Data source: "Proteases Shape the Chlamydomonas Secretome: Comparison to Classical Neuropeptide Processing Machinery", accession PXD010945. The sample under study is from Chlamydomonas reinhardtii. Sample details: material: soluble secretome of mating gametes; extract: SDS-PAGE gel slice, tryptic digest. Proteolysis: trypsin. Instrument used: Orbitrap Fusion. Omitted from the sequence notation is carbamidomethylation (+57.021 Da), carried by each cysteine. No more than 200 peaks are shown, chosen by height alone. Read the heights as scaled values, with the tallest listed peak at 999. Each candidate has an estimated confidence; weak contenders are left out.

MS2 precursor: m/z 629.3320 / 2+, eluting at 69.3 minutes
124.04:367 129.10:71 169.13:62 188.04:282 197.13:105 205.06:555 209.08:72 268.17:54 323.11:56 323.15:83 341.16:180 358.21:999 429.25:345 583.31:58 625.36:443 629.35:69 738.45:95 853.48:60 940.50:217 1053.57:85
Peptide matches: {"GM[Oxidation]LSDLPVAPGGK": "secure, 99%"}
Mods: oxidation on M2 | Chemical formula: C54H92N14O18S | Protein: NADH:ubiquinone oxidoreductase intermediate-associated protein 30 domain-containing protein (CHLRE_05g244800v5, A0A2K3DSB1) | Location: 149-161 | Residues the ladder does not order: G1-M2, P7-V8, P10-K13
Ions assigned:
- 358.21: y4
- 429.25: y5
- 625.36: y7
- 738.45: y8
- 853.48: y9
- 940.50: y10
- 1053.57: y11
- 205.06: b2
- 129.10: y1-H2O
- 169.13: int PV-CO
- 197.13: int PV
- 268.17: int PVA